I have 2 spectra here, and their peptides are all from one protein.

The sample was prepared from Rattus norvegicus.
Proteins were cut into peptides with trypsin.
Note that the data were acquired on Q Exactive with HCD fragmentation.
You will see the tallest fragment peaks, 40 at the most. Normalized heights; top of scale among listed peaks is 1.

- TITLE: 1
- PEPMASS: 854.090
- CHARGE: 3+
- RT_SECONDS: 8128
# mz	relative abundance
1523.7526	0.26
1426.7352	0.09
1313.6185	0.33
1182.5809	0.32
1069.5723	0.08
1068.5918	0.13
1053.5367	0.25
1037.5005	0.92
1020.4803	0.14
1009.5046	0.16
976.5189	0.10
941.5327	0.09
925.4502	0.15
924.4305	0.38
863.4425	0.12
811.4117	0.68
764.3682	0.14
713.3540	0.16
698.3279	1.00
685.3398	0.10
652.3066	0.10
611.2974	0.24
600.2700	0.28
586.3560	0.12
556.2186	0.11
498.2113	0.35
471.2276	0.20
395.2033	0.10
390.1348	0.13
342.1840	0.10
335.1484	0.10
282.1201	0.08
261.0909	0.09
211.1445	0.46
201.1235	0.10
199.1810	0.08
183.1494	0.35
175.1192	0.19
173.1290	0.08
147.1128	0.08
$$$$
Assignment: GSHIQENTGIPLMEELISIYC[+57.0215]R
Certainty: 99%
Assignments: y1 at 175.1192, y2 at 335.1484, y3 at 498.2113, y4 at 611.2974, y5 at 698.3279, y6 at 811.4117, y8 at 1053.5367, y9 at 1182.5809, y10 at 1313.6185, y12 at 1523.7526, b3 at 282.1201, b4 at 395.2033, b6 at 652.3066, b10 at 1037.5005, b10-NH3 at 1020.4803, a10 at 1009.5046, internal IS-CO at 173.1290, internal IP-CO at 183.1494, internal IS at 201.1235, internal IP at 211.1445, internal ME at 261.0909, internal PLM at 342.1840, internal MEE at 390.1348, internal PLME at 471.2276, internal PLMEE at 600.2700, internal PLMEEL at 713.3540

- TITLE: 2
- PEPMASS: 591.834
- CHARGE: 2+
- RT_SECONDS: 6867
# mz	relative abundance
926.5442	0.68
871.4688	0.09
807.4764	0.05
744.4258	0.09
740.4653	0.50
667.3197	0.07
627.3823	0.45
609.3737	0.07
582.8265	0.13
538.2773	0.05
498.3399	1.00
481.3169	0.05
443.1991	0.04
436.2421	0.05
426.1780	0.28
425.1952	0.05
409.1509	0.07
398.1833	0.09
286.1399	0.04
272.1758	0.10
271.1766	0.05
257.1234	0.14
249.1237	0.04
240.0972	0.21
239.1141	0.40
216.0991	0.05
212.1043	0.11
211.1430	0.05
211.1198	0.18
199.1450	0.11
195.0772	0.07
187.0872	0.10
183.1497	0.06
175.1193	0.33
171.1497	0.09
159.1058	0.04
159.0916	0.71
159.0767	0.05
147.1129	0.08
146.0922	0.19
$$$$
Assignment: QQWLEPLLR
Certainty: 99%
Assignments: y1 at 175.1193, y4 at 498.3399, y5 at 627.3823, y6 at 740.4653, y7 at 926.5442, b2 at 257.1234, b3 at 443.1991, y2-NH3 at 271.1766, y4-NH3 at 481.3169, y5-H2O at 609.3737, b2-H2O at 239.1141, b2-NH3 at 240.0972, b3-H2O at 425.1952, b3-NH3 at 426.1780, b4-H2O at 538.2773, b5-H2O at 667.3197, p-H2O 2+ at 582.8265, internal PL-CO at 183.1497, internal PL at 211.1430, W immonium at 159.0916

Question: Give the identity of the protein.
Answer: Acyl-CoA dehydrogenase family member 11 (Acad11, B3DMA2).

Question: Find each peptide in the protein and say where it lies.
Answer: GSHIQENTGIPLMEELISIYCR (272-293), QQWLEPLLR (488-496).

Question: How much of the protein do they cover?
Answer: The covered part amounts to 31 of 779 residues (4%).